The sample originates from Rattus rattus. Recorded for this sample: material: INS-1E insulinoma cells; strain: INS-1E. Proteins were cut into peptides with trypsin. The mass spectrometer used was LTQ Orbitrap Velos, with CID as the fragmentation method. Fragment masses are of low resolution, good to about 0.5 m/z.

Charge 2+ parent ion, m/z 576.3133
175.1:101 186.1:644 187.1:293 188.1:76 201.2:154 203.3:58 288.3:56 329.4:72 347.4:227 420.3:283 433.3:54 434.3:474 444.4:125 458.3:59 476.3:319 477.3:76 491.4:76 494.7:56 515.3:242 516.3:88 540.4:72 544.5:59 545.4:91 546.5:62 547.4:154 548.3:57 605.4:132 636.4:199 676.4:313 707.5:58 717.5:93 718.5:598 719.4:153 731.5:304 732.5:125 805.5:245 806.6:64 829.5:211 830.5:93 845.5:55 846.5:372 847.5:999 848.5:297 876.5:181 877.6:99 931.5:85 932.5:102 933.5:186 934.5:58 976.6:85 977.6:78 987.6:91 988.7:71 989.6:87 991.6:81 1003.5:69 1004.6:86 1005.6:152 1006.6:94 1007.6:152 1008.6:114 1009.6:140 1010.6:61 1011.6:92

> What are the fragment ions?
175.1 = y1 +R | 347.4 = y3 +AT | 476.3 = y4 +E | 605.4 = y5 +E | 718.5 = y6 +L | 434.3 = b1 +[+304.2054]-E | 547.4 = b2 +L | 676.4 = b3 +E | 805.5 = b4 +E | 876.5 = b5 +A | 977.6 = b6 +T | 329.4 = y3-H2O | 458.3 = y4-H2O | 477.3 = y4 isotope | 548.3 = b2 isotope | 719.4 = y6 isotope | 806.6 = b4 isotope | 877.6 = b5 isotope

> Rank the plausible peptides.
[+304.2054]-ELEEATR
P(correct): 99%

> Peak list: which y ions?
y1, y3, y4, y5 and y6.

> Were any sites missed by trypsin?
Missed cleavages: none.

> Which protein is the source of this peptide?
WW and C2 domain containing 1 (Wwc1, A0ABK0L144, Rattus norvegicus), residues 408 to 414.

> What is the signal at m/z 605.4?
The ion at m/z 605.4 is y5, corresponding to the last 5 residues (EEATR), charge 1+.